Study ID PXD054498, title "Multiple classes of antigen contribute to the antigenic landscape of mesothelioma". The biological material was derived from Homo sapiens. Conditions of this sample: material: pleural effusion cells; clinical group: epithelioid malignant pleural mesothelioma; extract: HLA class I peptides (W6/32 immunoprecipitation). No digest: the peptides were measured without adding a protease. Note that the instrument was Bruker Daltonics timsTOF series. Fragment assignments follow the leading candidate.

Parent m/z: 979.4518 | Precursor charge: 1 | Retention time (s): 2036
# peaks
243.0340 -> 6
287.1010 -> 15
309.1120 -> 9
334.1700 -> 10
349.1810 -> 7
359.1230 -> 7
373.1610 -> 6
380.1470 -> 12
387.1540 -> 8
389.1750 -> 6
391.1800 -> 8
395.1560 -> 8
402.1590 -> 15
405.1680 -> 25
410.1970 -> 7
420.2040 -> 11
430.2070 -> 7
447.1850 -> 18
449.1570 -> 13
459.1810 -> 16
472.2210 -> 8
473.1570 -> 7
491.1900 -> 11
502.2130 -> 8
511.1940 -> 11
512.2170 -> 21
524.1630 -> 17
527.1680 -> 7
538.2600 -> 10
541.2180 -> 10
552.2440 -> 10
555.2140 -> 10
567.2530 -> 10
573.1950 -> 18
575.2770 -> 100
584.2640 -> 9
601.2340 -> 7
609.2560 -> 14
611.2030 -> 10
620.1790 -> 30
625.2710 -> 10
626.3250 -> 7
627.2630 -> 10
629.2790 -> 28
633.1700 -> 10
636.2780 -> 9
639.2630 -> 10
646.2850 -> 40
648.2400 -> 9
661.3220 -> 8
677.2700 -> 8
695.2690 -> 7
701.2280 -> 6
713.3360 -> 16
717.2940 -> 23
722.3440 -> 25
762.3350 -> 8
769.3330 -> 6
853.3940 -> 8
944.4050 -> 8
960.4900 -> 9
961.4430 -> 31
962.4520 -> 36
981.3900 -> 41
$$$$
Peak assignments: 334.17 is y3 +PAF; 575.28 is y6 +PGS; 722.34 is y7 +F; 405.17 is b3 +QEF; 502.21 is b4 +P; 646.29 is b6 +GS; 541.22 is b5-H2O; 961.44 is prec-H2O; 389.18 is int(FPGS); 410.20 is int(PGSPA); 962.45 is prec-H2O 13C
Leading candidate: QEFPGSPAF - high, 95%
Mods: none; Chemical formula: C46H62N10O14; Error: -0.2 ppm; Intensity explained: 33%; Source protein: Cytosolic Fe-S cluster assembly factor NUBP2 (NUBP2, Q9Y5Y2); Protein positions: 244-252; Organism: Homo sapiens; Precursor neutral mass: 978.445 Da; Order not fixed by the main ion series: Q1-E2, G5-S6, P7-F9